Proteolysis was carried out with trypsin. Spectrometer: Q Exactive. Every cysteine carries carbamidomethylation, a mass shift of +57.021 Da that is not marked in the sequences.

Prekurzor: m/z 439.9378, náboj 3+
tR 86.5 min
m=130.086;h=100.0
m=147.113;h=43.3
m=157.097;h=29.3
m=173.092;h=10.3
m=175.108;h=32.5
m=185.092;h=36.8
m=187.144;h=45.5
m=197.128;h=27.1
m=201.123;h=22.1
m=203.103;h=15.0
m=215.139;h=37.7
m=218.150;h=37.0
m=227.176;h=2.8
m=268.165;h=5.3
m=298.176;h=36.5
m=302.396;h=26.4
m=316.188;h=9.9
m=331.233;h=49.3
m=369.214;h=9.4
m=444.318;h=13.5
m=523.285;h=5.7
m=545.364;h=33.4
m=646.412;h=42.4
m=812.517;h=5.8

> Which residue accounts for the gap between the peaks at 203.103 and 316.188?
With a residue mass of 113.084, leucine or isoleucine (L/I) matches the gap of 113.085.

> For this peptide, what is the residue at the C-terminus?
That is lysine (K).

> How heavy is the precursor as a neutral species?
Using (m/z − 1.00728) × 3, the mass is 1316.792 Da.

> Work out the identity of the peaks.
147.113 y1 +K; 218.150 y2 +A; 331.233 y3 +L; 444.318 y4 +I; 545.364 y5 +T; 646.412 y6 +T; 203.103 b2 +TT; 316.188 b3 +L; 130.086 y1-NH3; 201.123 y2-NH3; 812.517 y8-H2O; 185.092 b2-H2O; 298.176 b3-H2O; 175.108 a2; 173.092 internal-TA; 187.144 internal-TL-CO; 197.128 internal-TL-H2O; 215.139 internal-TL; 227.176 internal-IL

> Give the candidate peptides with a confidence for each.
TTLTAALTTILAK
Estimated confidence: 0.99
Close rivals: n/a

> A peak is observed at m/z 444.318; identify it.
What appears at m/z 444.318 is y4, namely the last 4 residues (ILAK), charge 1+.

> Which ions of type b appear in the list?
b2 and b3.

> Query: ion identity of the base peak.
Identity of m/z 130.086: y1-NH3 - the last residue (K), charge 1+ after loss of ammonia.

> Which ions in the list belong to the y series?
y1, y2, y3, y4, y5 and y6.